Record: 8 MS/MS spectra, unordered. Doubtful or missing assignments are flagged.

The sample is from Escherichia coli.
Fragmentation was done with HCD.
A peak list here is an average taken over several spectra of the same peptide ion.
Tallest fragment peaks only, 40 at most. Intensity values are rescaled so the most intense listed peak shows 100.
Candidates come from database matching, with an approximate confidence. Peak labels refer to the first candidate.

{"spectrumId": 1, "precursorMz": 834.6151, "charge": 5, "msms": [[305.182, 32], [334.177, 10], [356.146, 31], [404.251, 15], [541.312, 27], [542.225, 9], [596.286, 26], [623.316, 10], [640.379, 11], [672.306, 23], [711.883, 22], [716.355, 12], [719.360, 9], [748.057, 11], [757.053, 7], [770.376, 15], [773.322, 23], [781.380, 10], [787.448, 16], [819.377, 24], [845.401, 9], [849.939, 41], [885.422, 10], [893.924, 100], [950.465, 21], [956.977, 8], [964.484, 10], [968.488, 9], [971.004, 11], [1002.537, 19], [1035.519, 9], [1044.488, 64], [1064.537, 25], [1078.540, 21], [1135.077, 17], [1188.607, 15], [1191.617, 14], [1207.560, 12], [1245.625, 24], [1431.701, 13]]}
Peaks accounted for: y3 +SAK = 305.182; y4 +V = 404.251; y5 +H = 541.312; y6 +V = 640.379; y7 +F = 787.448; y9 +SQ = 1002.537; y11 +GE = 1188.607; y12 +G = 1245.625; y12²⁺ = 623.316; y13 +W = 1431.701; y13²⁺ = 716.355; y15²⁺ +EE = 845.401; y16²⁺ +P = 893.924; y16³⁺ = 596.286; y17²⁺ +L = 950.465; y19²⁺ +GI = 1035.519; internal YGI = 334.177; internal PEE = 356.146; internal PEEW = 542.225
First choice: IDKPEADPDRVKN[Deamidated]ELSQYGILPEEWGGESQFVHVSAK, probability 90%
PTMs: deamidation on N13
From protein: Translation initiation factor IF-2 (infB, P0A705)
Stretches of unproven order: I1-Y18, G19-I20, G27-E28, S29-Q30, S35-K37

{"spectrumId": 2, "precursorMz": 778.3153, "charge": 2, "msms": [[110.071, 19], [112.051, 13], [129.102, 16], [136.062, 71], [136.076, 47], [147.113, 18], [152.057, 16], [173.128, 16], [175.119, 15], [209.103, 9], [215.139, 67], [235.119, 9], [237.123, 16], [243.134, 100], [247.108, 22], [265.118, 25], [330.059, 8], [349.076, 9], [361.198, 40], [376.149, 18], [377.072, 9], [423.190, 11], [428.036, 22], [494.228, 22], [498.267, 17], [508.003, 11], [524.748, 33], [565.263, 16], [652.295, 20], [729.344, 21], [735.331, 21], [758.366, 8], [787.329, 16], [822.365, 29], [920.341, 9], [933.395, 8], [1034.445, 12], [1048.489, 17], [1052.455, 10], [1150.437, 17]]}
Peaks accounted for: y1 +K = 147.113; y3 +M[Oxidation]E = 423.190; y4 +A = 494.228; y5 +A = 565.263; y6 +S = 652.295; y8 +ST[Phospho] = 920.341; y10 +TE = 1150.437; b2 +IE = 243.134; y1-H2O = 129.102; y7-H3PO4 = 735.331; y8-H3PO4 = 822.365; y10-H3PO4 = 1052.455; a2 = 215.139; internal YT-CO = 237.123; internal YT-H2O = 247.108; internal YT = 265.118; immonium Y = 136.076
First choice: IEYTEST[Phospho]SAAM[Oxidation]EK, probability 45%; IEYTES[Phospho]TSAAM[Oxidation]EK, probability 45%; IEYTESTS[Phospho]AAM[Oxidation]EK, probability 5%
From protein: Bifunctional chorismate mutase/prephenate dehydratase (pheA, P0A9J8)

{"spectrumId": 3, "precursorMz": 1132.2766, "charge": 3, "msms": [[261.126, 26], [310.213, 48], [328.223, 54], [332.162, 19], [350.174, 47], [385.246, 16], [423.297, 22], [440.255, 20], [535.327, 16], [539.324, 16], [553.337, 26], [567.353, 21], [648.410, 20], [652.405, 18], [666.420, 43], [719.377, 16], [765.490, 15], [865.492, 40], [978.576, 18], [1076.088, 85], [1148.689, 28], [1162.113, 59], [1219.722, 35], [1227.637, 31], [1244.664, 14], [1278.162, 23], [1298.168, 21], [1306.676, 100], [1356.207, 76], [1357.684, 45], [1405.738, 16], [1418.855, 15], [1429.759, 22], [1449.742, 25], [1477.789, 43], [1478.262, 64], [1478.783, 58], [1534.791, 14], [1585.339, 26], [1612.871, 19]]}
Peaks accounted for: y8 = 865.492; y9 +I = 978.576; y11 +GL = 1148.689; y12 +A = 1219.722; y14 +AK = 1418.855; y22²⁺ = 1076.088; y24²⁺ +GN[Deamidated] = 1162.113; y25²⁺ +M = 1227.637; y26²⁺ +T = 1278.162; y27²⁺ +G = 1306.676; y28²⁺ +V = 1356.207; y29²⁺ +V = 1405.738; b3 +IIT = 328.223; b13 = 1244.664; y27-NH3²⁺ = 1298.168; b3-H2O = 310.213; b4-H2O = 423.297; b6-H2O = 567.353; b7-H2O = 666.420; b8-H2O = 765.490; internal ITIG = 385.246
First choice: IITIGSVVGTMGN[Deamidated]GGQANYAAAKAGLIGFSKSLAR, probability 90%
PTMs: deamidation on N13
From protein: 3-oxoacyl-[acyl-carrier-protein] reductase FabG (fabG, P0AEK2)
Stretches of unproven order: I1-T3, I4-S6, G12-N13, G14-A21, A22-K23, G25-L26, G28-R35

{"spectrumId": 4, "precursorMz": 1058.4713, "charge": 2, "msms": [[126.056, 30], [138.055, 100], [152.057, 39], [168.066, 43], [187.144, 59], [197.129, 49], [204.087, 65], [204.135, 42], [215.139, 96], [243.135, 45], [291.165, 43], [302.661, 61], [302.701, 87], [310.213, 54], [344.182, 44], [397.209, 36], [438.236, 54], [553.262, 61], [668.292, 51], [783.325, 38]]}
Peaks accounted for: y2 +GK = 204.135; y3 +S = 291.165; y4 +F = 438.236; y5 +D = 553.262; y6 +N[Deamidated] = 668.292; y7 +D = 783.325; b2 +IT = 215.139; b2-H2O = 197.129; b3-H2O = 310.213; a2 = 187.144; internal IE = 243.135; internal TIE = 344.182
First choice: ITIEANQTADFEDN[Deamidated]DFSGK, probability 90%
PTMs: deamidation on N14
From protein: Uncharacterized protein YfdQ (yfdQ, P76513)
Stretches of unproven order: I1-T2, I3-E12, G18-K19

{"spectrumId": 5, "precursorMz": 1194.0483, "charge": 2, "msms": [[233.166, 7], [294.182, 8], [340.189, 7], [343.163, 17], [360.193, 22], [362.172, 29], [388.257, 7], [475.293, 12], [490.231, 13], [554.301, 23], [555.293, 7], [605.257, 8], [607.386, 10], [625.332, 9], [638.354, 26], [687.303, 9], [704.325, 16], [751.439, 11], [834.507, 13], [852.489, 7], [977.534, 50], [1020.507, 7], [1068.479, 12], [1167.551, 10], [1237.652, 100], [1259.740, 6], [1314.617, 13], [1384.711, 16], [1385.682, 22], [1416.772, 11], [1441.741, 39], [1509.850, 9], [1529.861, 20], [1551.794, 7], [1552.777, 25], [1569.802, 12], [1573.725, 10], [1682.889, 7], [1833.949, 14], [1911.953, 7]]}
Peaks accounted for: y8 = 1068.479; y9 +V = 1167.551; y10 +F = 1314.617; y13 +GMA = 1573.725
First choice: IDLLDDEGMAFVNEQMDIYR, probability 90%
PTMs: none
From protein: Small ribosomal subunit biogenesis GTPase RsgA (rsgA, P39286)
Stretches of unproven order: I1-E7, G8-A10, N13-R20

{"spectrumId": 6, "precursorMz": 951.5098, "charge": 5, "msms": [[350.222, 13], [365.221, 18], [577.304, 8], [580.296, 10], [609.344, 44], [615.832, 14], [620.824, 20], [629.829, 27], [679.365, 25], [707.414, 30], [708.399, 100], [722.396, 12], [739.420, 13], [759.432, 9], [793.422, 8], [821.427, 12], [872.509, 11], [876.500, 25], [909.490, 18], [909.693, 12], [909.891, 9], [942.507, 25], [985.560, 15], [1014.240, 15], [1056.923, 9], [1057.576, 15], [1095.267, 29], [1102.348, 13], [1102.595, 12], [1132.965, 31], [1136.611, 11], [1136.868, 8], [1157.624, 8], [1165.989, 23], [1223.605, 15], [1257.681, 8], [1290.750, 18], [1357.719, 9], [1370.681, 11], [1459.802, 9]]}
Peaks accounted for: y7 = 759.432; y8 +I = 872.509; y12 = 1290.750; y16²⁺ = 876.500; y18²⁺ +FA = 985.560; y22²⁺ = 1157.624; y30³⁺ = 1056.923; y31³⁺ +D = 1095.267; y32³⁺ +I = 1132.965; y33³⁺ +V = 1165.989; b3 +IVH = 350.222; b11²⁺ = 580.296; b12²⁺ +V = 629.829; b13 +V = 1357.719; b13²⁺ = 679.365; b15²⁺ +ID = 793.422; b12-H2O²⁺ = 620.824
First choice: IVHGGEKYTSSVVIDESVIQGIKDAASFAPLHNPAHLIGIEEALK, probability 90%
PTMs: none
From protein: Acetate kinase (ackA, P0A6A3)
Stretches of unproven order: I1-H3, G4-S11, E16-K23, D24-S27, F28-A29, P30-N33, P34-L37, G39-K45

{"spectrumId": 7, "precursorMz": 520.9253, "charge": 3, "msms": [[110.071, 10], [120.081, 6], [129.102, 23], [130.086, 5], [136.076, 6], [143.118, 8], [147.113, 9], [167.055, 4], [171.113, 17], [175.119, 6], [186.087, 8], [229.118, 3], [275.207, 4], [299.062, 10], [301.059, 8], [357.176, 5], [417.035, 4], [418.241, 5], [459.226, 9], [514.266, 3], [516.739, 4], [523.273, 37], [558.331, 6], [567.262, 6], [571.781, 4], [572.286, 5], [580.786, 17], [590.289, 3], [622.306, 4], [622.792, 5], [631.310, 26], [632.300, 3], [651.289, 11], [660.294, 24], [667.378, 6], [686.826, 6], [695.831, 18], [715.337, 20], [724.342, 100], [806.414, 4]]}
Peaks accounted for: y1 +K = 147.113; y3 +RD = 418.241; y5 +GD = 590.289; y9²⁺ = 523.273; y10²⁺ +N[Deamidated] = 580.786; y11²⁺ +T = 631.310; y12²⁺ +E = 695.831; y13²⁺ +G = 724.342; b2 +IG = 171.113; y1-H2O = 129.102; y1-NH3 = 130.086; y9-H2O²⁺ = 514.266; y10-H2O²⁺ = 571.781; y11-H2O²⁺ = 622.306; y11-NH3²⁺ = 622.792; y12-H2O²⁺ = 686.826; y13-H2O²⁺ = 715.337; a2 = 143.118
First choice: IGETN[Deamidated]GRLEGDRDK, probability 99%
PTMs: deamidation on N5
From protein: Protein UshA (ushA, P07024)
Stretches of unproven order: G6-E9, G10-D11, R12-D13

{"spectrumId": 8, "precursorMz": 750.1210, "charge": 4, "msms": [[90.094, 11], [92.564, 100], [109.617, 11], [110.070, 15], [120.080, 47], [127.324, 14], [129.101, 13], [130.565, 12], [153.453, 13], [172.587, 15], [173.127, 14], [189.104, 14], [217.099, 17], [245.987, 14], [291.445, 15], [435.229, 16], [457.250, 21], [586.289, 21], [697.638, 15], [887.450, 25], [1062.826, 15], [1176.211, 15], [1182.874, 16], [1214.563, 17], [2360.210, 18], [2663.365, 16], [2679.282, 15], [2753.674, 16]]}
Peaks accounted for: y5 = 457.250; y6 +E = 586.289; y9 +TTV = 887.450; b2 +IC = 217.099; y9-H2O²⁺ = 435.229; a2 = 189.104; immonium H = 110.070; immonium F = 120.080
First choice: ICLFTVSDDGHLVAQDPAEVTTVEGAGPR, probability 60%